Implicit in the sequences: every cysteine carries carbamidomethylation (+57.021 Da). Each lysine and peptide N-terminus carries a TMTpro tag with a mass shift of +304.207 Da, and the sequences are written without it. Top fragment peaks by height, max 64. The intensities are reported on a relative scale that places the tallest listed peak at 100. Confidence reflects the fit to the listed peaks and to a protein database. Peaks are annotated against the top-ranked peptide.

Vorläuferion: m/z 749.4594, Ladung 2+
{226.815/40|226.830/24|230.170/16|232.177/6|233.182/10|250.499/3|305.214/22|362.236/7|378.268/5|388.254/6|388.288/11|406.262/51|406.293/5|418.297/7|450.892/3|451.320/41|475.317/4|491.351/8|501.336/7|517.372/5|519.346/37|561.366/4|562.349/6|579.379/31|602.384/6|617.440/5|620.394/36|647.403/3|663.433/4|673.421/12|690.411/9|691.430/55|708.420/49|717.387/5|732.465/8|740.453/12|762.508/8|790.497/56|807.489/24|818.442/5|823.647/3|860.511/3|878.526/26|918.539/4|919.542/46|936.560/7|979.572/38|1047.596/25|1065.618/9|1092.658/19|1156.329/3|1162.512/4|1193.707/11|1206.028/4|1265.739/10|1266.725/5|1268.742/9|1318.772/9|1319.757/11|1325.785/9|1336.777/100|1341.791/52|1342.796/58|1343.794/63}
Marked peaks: {"y1 +K": 451.320, "y2 +Q": 579.379, "y3 +E": 708.420, "y4 +V": 807.489, "y5 +A": 878.526, "y6 +T": 979.572, "y7 +I": 1092.658, "b1 +T": 406.262, "b2 +I": 519.346, "b3 +T": 620.394, "b4 +A": 691.430, "b5 +V": 790.497, "b6 +E": 919.542, "b7 +Q": 1047.596, "y2-H2O": 561.366, "y2-NH3": 562.349, "y3-H2O": 690.411, "y5-H2O": 860.511, "b2-H2O": 501.336, "b3-H2O": 602.384, "b4-H2O": 673.421, "a1": 378.268, "a2": 491.351, "a4": 663.433, "a5": 762.508, "parent-H2O 2+": 740.453, "whole tag": 305.214}
Candidates, best first:
- TITAVEQK - very strong
Formula: C54[13C]14H118N12[15N]4O20 | Calculated monoisotopic mass: 1496.9059 Da | Explained intensity: 54% | Bond coverage: 7 of 7 | Protein match: Putative lipoprotein (Bd0296, Q6MR05) | Protein positions: 1708-1715 | Species: Bdellovibrio bacteriovorus | Measured neutral mass: 1496.904 Da | Order taken from the database: none

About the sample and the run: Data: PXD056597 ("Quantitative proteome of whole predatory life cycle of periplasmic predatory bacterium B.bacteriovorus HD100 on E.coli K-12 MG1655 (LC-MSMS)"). The sample is from Bdellovibrio bacteriovorus HD100. Sample conditions: strain: HD100 and K-12 MG1655; material: cell pellet; genotype: wild type; medium: Ca/HEPES buffer. For digestion, trypsin was used. The spectra were recorded on Orbitrap Fusion Lumos.